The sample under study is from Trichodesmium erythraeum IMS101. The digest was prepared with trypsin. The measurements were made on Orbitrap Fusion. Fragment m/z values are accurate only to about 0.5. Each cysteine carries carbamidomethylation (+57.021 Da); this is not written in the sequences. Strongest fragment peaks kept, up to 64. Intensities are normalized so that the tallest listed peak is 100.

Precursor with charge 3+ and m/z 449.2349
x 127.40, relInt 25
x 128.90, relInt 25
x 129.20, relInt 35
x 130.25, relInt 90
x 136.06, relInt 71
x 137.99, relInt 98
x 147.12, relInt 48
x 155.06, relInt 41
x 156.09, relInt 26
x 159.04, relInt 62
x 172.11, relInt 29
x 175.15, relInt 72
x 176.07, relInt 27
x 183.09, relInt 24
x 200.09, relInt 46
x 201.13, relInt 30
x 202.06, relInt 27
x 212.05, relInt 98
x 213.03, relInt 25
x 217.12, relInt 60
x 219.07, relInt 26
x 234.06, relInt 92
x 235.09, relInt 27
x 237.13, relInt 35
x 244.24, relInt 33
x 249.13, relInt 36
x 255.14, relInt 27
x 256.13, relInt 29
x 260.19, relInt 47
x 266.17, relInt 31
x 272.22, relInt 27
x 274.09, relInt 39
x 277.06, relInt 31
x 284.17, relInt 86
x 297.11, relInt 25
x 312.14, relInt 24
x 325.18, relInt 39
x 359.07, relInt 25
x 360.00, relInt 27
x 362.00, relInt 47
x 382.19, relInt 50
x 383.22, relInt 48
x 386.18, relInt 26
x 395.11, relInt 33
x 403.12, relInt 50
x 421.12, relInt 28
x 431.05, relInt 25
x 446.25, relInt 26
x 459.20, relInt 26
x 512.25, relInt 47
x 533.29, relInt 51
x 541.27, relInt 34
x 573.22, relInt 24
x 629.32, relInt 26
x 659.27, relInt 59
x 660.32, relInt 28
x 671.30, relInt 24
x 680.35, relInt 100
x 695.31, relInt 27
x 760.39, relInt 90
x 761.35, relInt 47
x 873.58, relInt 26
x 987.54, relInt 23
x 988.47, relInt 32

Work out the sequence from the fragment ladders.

Precursor neutral mass is 1344.683 Da (m/z 449.2349, charge state 3+).

Reading from the C-terminal end, the y series starts at water plus a proton (19.018):
y1 147.12: +128.10 = K/Q
y2 284.17: +137.05 = H
y3 383.22: +99.05 = V
y4 512.25: +129.03 = E
y5 659.27: +147.02 = F
y6 760.39: +101.12 = T
y7 873.58: +113.19 = L/I
y8 987.54: +113.96 = N
Final y -> MH+: 358.15 = a gap that this step does not resolve

Together the steps give [358.15 Da]NLTFEVH(K/Q), with each open stretch written as its mass. L is written for L/I.

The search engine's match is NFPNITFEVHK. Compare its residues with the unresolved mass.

NFP weighs 358.164, for the gap of 358.15.
Total: 1344.683 Da calculated, 1344.683 Da from the precursor.

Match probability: 0.99
Fragment assignments: y1 147.12 | a2 234.06 | y2-H2O 266.17 | y2 284.17 | b3 359.07 | y3 383.22 | y4 512.25 | y5 659.27 | y5+i 660.32 | y6 760.39 | y6+i 761.35 | y7 873.58 | y8 987.54